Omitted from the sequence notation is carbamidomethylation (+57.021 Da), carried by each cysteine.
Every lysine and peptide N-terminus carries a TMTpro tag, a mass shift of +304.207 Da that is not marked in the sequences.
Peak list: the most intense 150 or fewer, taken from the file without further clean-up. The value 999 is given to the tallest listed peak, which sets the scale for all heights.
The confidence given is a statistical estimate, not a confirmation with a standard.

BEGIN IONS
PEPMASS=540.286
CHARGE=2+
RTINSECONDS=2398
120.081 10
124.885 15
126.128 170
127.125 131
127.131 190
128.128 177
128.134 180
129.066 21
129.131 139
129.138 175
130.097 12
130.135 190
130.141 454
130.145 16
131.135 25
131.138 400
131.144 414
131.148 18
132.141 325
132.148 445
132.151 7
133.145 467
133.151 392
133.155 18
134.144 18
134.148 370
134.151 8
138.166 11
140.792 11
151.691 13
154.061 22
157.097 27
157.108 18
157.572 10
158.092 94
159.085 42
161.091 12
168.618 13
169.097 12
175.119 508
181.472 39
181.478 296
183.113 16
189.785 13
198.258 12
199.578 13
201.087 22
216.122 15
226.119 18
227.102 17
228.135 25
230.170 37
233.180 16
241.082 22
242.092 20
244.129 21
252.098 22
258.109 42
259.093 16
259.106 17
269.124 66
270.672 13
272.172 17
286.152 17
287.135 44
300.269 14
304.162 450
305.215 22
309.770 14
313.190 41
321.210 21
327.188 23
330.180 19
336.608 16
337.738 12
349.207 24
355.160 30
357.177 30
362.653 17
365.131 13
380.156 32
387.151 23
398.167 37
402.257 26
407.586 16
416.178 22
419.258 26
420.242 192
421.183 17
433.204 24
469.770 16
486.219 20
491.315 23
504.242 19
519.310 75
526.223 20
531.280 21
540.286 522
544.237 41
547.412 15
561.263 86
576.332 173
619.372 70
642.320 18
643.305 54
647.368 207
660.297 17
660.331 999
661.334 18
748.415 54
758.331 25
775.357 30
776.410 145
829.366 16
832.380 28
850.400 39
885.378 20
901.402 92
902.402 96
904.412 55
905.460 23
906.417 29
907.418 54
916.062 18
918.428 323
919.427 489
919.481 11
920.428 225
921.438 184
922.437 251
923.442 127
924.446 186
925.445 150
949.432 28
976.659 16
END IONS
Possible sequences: {"DVGAEER": "very high"}
Modified residues: only the fixed ones
Elemental formula: C38[13C]7H75N11[15N]2O17
Calculated monoisotopic mass: 1078.5579 Da
Backbone bonds with an ion: 6 of 6
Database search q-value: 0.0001
Order not shown by the fragments: none
Labelled peaks: 126.13 reporter ion, 127.13 reporter ion, 127.13 reporter ion, 128.13 reporter ion, 128.13 reporter ion, 129.07 GA internal, 129.13 reporter ion, 129.14 reporter ion, 130.14 reporter ion, 130.14 reporter ion, 130.15 reporter ion, 131.14 reporter ion, 131.14 reporter ion, 131.14 reporter ion, 131.15 reporter ion, 132.14 reporter ion, 132.15 reporter ion, 132.15 reporter ion, 133.15 reporter ion, 133.15 reporter ion, 133.16 reporter ion, 134.14 reporter ion, 134.15 reporter ion, 134.15 reporter ion, 157.10 VG internal, 157.11 y1-H2O+, 158.09 y1-NH3+, 175.12 y1+, 201.09 AE internal, 228.14 VGA internal, 241.08 EE-H2O internal, 258.11 GAE internal, 259.09 EE internal, 286.15 y2-H2O+, 287.14 y2-NH3+, 304.16 y2+, 305.22 tag ion, 357.18 VGAE internal, 387.15 GAEE internal, 416.18 y3-NH3+, 420.24 b1+, 433.20 y3+, 491.32 a2+, 504.24 y4+, 519.31 b2+, 531.28 parent-H2O++, 540.29 parent++, 544.24 y5-NH3+, 561.26 y5+, 576.33 b3+, 619.37 a4+, 642.32 y6-H2O+, 643.31 y6-NH3+, 647.37 b4+, 660.33 y6+, 661.33 y6+ M+1, 748.42 a5+, 776.41 b5+, 905.46 b6+

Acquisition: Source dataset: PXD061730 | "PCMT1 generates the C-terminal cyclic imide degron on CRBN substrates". Species in the dataset: Homo sapiens and Mus musculus. The sample: run type: fraction series; material: hippocampus; tmt channels: wild type and Crbn knockout mice (4 each); fraction: 14. Digestion protease: trypsin. Acquisition details: instrument Orbitrap Eclipse, fragmentation HCD.